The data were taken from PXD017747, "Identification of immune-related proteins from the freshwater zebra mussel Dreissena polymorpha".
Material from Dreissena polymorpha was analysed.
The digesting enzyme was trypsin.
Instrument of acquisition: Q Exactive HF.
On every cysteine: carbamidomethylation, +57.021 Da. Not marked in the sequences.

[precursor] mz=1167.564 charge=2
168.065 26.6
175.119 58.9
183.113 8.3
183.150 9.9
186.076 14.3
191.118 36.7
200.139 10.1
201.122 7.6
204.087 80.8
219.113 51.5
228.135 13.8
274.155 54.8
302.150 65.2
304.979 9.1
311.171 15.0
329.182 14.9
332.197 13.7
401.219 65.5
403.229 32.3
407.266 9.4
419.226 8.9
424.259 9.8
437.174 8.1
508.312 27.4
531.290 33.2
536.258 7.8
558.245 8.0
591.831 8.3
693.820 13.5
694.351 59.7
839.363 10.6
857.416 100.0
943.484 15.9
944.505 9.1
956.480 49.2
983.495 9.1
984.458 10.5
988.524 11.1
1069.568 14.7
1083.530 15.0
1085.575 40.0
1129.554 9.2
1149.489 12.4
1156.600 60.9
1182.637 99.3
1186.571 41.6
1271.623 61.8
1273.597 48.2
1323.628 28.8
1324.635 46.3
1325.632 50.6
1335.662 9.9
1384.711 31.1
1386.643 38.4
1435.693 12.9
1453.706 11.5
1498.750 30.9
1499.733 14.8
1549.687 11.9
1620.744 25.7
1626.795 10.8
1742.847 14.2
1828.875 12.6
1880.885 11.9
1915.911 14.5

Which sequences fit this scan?
AFLSSSDQNLDSLVYYQLDR
Confidence: 99%

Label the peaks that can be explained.
175.119 [y1], 183.113 [internal LS-H2O], 191.118 [a2], 200.139 [internal NL-CO], 201.122 [internal LS], 219.113 [b2], 228.135 [internal NL], 332.197 [b3], 401.219 [b4-H2O], 403.229 [y3], 419.226 [b4], 531.290 [y4], 694.351 [y5], 857.416 [y6], 956.480 [y7], 1069.568 [y8], 1156.600 [y9], 1271.623 [y10], 1384.711 [y11], 1498.750 [y12], 1626.795 [y13], 1828.875 [y15], 1915.911 [y16]

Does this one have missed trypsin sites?
No.

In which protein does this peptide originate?
FZ domain-containing protein (DPMN_184220, A0A9D4DI38), residues 1678 to 1697; it is shared, with other genes numbering 1.